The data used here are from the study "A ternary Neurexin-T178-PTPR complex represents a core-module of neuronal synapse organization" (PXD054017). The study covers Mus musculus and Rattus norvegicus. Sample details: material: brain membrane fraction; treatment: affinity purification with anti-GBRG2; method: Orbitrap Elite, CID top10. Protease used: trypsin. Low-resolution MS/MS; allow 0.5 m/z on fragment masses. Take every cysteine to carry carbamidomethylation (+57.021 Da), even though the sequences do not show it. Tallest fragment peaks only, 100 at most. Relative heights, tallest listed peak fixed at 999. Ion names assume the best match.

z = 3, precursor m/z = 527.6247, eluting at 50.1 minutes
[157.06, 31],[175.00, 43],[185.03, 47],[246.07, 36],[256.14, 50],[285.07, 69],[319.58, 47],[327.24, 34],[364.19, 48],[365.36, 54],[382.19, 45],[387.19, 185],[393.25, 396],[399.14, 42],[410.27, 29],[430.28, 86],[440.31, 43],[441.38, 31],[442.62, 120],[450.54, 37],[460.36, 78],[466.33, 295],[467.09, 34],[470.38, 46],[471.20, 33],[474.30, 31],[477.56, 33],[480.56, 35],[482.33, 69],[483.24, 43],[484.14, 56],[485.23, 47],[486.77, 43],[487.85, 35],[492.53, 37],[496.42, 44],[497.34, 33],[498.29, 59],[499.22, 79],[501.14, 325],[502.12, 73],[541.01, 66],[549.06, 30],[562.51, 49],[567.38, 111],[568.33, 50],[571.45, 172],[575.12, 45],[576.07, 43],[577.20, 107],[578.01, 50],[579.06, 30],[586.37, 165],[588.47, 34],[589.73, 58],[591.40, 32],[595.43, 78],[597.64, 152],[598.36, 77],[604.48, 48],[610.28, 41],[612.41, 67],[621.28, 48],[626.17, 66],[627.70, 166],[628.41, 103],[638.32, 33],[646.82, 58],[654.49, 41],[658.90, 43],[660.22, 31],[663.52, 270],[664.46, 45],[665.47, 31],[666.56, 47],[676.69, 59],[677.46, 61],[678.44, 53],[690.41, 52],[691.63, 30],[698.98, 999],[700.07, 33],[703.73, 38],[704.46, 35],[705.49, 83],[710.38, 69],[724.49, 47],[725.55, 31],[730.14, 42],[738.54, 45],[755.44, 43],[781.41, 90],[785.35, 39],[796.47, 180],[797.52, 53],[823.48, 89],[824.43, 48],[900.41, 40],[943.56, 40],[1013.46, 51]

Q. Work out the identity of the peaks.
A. y1 +R at 175.00, y3 +PD at 387.19, y4 +N at 501.14, y5 +H at 638.32, y6 +F at 785.35, y6++ at 393.25, y7 +D at 900.41, y8 +I at 1013.46, y9++ +K at 571.45, y10++ +L at 627.70, y11++ +A at 663.52, y12++ +A at 698.98, y12+++ at 466.33, b2 +AL at 185.03, b3 +A at 256.14, b4 +A at 327.24, b5 +L at 440.31, b8 +KID at 796.47, b9 +F at 943.56, b11++ +HN at 597.64, y11+++ or y7-NH3++ at 442.62, y4 isotope at 502.12, b8 isotope at 797.52

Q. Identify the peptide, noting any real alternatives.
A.
#1 ALAALKIDFHNPDR (99%)

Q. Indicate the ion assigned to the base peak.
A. At m/z 698.98: y12++, corresponding to the last 12 residues (AALKIDFHNPDR), charge 2+.

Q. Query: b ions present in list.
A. b2, b3, b4, b5, b8, b9 and b11.

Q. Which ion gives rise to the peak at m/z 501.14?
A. m/z 501.14 is due to y4, that is, the last 4 residues (NPDR), charge 1+.

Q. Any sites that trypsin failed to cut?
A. No cut occurred after K6, so the count is 1.